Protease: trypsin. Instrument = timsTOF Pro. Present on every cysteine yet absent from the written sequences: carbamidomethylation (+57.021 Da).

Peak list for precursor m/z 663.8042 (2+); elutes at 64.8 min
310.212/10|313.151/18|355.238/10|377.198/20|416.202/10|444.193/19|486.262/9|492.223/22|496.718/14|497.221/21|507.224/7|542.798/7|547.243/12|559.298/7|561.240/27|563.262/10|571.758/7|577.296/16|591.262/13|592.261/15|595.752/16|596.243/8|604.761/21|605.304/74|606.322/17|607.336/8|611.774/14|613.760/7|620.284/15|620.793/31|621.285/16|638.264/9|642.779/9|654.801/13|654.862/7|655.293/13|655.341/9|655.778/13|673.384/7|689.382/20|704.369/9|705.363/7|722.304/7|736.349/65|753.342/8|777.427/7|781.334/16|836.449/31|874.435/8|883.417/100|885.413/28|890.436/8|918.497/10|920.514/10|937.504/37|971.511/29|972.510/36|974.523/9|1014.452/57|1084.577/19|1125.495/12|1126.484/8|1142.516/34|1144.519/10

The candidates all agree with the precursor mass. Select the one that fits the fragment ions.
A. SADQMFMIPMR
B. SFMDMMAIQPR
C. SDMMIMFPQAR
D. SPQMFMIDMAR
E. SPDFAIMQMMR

Choose D, SPQMFMIDMAR. For the b and y ions, the match counts are 1 for A, 1 for B, 1 for C, 13 for D and 3 for E.

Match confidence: 99%
Annotation: b3 313.15; y3 377.20; b4 444.19; y4 492.22; internal FMID 507.22; a5 563.26; y9 2+ 571.76; b5 591.26; y5 605.30; y10-NH3 2+ 611.77; y10 2+ 620.28; precursor-H2O 2+ 654.80; precursor-NH3 2+ 655.29; b6 722.30; y6 736.35; y7 883.42; y8 1014.45; y9-NH3 1125.50; y9 1142.52